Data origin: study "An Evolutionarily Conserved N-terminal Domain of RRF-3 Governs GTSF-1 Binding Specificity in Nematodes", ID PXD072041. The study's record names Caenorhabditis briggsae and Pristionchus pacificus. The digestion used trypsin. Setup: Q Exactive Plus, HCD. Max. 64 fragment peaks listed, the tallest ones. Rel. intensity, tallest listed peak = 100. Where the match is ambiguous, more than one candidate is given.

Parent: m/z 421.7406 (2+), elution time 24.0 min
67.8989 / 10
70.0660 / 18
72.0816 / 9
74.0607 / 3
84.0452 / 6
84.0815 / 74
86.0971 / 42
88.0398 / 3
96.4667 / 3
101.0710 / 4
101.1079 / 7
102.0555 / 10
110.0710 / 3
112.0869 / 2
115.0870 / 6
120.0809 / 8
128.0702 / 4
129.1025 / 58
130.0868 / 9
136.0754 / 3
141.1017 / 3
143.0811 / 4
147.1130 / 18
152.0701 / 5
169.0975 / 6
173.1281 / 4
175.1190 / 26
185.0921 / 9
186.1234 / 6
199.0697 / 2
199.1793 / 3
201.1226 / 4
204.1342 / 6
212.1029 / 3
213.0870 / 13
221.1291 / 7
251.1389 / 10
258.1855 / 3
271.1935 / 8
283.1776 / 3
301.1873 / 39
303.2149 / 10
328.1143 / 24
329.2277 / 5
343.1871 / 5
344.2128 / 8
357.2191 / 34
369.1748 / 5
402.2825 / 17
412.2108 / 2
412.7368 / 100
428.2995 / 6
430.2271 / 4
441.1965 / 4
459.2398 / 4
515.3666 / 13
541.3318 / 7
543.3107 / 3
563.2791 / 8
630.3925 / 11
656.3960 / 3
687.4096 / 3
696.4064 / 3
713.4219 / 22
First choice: DPDLKVR (prob. 0.75)
Assigned peaks: y1+ at 175.1190, y3+ at 402.2825, y4+ at 515.3666, y4++ at 258.1855, y5+ at 630.3925, b2+ at 213.0870, b3+ at 328.1143, b4+ at 441.1965, a1+ at 88.0398, a2+ at 185.0921, p-H2O++ at 412.7368, Imm-P at 70.0660, Imm-V at 72.0816, Imm-K-NH3 at 84.0815, Imm-L/I at 86.0971, Imm-K at 101.1079, Imm-R-NH3 at 112.0869
Likely interfering peptide: KGLIEPGK/2 at m/z 421.26, with y1+ at 147.1130, b2+ at 186.1234, y2+ at 204.1342, y3+ at 301.1873, y4+ at 430.2271, b5+ at 541.3318, y5+ at 543.3107, y6+ at 656.3960, y7+ at 713.4219